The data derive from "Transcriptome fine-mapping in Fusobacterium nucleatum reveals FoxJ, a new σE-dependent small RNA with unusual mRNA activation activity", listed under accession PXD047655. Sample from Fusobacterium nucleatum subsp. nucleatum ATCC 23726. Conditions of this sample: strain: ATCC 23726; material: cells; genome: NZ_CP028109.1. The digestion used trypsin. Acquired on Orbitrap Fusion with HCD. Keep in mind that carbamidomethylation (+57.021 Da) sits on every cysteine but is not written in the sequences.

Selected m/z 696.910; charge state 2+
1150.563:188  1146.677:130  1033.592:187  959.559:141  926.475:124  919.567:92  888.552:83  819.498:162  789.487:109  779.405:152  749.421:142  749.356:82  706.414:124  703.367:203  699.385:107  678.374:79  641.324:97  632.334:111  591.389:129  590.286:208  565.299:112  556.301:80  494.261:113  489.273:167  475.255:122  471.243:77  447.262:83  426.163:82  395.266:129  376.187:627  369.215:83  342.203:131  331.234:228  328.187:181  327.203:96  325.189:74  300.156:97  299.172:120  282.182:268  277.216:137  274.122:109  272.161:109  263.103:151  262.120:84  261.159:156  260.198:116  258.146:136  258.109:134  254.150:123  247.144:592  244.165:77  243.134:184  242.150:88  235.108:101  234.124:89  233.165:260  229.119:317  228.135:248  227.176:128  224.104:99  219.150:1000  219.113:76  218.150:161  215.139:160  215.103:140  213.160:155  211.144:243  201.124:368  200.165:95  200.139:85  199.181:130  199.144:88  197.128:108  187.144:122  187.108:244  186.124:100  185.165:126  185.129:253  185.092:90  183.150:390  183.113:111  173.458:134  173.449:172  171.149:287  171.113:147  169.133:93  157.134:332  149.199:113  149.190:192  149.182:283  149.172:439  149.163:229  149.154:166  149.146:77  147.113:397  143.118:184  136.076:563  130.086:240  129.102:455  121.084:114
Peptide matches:
#1 VFLDVLDFIIAK	99%
Modifications: none; Calculated mass: 1391.8064 Da; Cleavages seen: 9 of 11; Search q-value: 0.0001; Protein match: Uncharacterized protein (HMPREF0397_1599, D5REG4); Species: Fusobacterium nucleatum
Annotated peaks: 147.113 (y1), 218.150 (y2), 331.234 (y3), 591.389 (y5), 706.414 (y6), 819.498 (y7), 1033.592 (y9), 1146.677 (y10), 247.144 (b2), 475.255 (b4), 129.102 (y1-18), 130.086 (y1-17), 200.139 (y2-18), 201.124 (y2-17), 219.150 (a2), 447.262 (a4), 328.187 (int. LDV), 376.187 (int. FLD), 489.273 (int. LDFI)
Looks chimeric with: ICVVGLGYVGLPLAIAFAEK, 3+, precursor 697.40. Ions: 274.122 (b2), 494.261 (y4), 565.299 (y5), 699.385 (b7), 749.421 (y7), 959.559 (y9)